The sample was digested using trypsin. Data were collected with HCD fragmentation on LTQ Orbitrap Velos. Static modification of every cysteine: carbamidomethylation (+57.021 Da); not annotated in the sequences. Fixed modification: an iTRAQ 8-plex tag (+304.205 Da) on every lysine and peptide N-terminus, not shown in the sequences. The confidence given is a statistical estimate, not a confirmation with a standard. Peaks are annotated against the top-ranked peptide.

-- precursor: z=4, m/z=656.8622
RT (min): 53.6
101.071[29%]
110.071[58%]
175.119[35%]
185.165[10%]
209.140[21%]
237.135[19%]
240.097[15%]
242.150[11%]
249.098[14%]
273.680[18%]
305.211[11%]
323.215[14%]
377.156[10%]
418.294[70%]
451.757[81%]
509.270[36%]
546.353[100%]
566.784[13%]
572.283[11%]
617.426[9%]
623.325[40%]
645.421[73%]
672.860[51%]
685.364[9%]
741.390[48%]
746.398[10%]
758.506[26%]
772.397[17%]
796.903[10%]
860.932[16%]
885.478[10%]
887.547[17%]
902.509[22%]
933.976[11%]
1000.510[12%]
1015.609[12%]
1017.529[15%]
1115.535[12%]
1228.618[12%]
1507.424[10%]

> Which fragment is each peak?
175.119 = y1 | 902.509 = y7 | 451.757 = y7++ | 1017.529 = y8 | 509.270 = y8++ | 566.784 = y9++ | 623.325 = y10++ | 672.860 = y11++ | 741.390 = y12++ | 933.976 = y15++ | 418.294 = b1 | 546.353 = b2 | 645.421 = b3 | 758.506 = b4 | 887.547 = b5 | 1015.609 = b6 | 572.283 = y4-NH3 | 685.364 = y5-NH3 | 772.397 = y6-NH3 | 885.478 = y7-NH3 | 1000.510 = y8-NH3 | 1115.535 = y9-NH3 | 1228.618 = y10-NH3 | 796.903 = y13-NH3++ | 860.932 = y14-NH3++ | 617.426 = a3 | 209.140 = int(HV-CO) | 237.135 = int(HV) | 101.071 = Imm-Q | 110.071 = Imm-H | 305.211 = tag ion

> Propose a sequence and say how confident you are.
LQVLEQQHVIDDLSLERER
Conf.: near certain
Runners-up: none in contention

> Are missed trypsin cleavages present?
Yes; the enzyme missed 1, after R17.

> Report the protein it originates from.
Janus kinase and microtubule-interacting protein 1 (Jakmip1, Q3SWS9, Rattus norvegicus), residues 400 to 418.

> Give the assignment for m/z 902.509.
The ion observed at m/z 902.509 is y7. It represents the last 7 residues (LSLERER), charge 1+.

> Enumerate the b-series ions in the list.
b1, b2, b3, b4, b5 and b6.